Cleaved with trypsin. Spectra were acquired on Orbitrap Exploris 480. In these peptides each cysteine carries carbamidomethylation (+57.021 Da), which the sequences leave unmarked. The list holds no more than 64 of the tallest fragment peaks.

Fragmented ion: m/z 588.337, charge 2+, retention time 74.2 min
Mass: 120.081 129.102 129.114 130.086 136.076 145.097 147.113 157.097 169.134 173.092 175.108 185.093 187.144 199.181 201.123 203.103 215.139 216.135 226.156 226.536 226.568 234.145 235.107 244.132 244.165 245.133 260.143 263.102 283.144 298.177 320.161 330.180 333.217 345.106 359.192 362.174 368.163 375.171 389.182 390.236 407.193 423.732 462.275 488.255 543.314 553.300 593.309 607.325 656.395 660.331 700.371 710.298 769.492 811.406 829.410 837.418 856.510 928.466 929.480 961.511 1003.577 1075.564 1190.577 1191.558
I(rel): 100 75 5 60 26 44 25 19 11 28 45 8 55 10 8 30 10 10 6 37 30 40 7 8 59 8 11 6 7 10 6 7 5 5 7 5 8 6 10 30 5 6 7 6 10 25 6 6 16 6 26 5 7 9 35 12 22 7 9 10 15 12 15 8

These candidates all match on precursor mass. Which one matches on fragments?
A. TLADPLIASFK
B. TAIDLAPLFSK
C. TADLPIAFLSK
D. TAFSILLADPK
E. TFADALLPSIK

TAFSILLADPK, listed as D. b and y ions with a match: 2 for A, 4 for B, 4 for C, 11 for D and 3 for E.

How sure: very high
Fragment assignments: Imm-F = 120.081; y(1)-18 = 129.102; y(1)-17 = 130.086; a(2) = 145.097; y(1) = 147.113; b(2) = 173.092; y(2)-18 = 226.156; y(2) = 244.165; b(3) = 320.161; y(3) = 359.192; b(4)-18 = 389.182; b(4) = 407.193; y(5) = 543.314; y(6) = 656.395; y(7) = 769.492; y(8) = 856.510; y(9) = 1003.577
Likely also present: TTIMKDFVEFYGVSK/3 at m/z 588.97, with b(2) = 203.103; y(2) = 234.145; y(4) = 390.236; y(5) = 553.300; y(6) = 700.371; y(7) = 829.410; b(7) = 837.418; y(10) = 1190.577